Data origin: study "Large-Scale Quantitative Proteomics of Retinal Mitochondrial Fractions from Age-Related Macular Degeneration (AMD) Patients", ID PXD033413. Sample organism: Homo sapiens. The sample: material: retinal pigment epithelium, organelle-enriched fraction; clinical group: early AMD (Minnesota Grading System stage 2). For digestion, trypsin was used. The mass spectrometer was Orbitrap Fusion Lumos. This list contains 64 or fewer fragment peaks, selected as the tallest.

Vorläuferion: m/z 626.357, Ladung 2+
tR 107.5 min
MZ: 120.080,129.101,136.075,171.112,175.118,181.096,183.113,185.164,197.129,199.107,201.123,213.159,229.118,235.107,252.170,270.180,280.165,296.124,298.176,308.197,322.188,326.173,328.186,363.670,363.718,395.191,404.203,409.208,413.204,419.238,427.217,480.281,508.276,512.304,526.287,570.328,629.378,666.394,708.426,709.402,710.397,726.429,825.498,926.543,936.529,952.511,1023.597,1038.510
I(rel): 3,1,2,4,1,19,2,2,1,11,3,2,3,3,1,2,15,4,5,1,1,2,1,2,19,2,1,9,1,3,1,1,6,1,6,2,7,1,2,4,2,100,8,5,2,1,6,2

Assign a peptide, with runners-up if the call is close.
LDPTVPPLPFR
Est. probability: 99%

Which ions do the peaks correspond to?
imm F	120.080
internal PT-CO	171.112
y1	175.118
internal PT-H2O	181.096
internal VP	197.129
internal PT	199.107
a2	201.123
b2	229.118
a3	298.176
internal PPL	308.197
y2	322.188
b3	326.173
y6++	363.718
b4-H2O	409.208
internal DPTV	413.204
y3	419.238
b4	427.217
b5-H2O	508.276
y9++	512.304
b5	526.287
y5	629.378
y6-NH3	709.402
y6	726.429
y7	825.498
y8	926.543
y9	1023.597

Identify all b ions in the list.
b2, b3, b4 and b5.

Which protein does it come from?
Fatty-acid amide hydrolase 1 (FAAH, O00519), residues 305 to 315.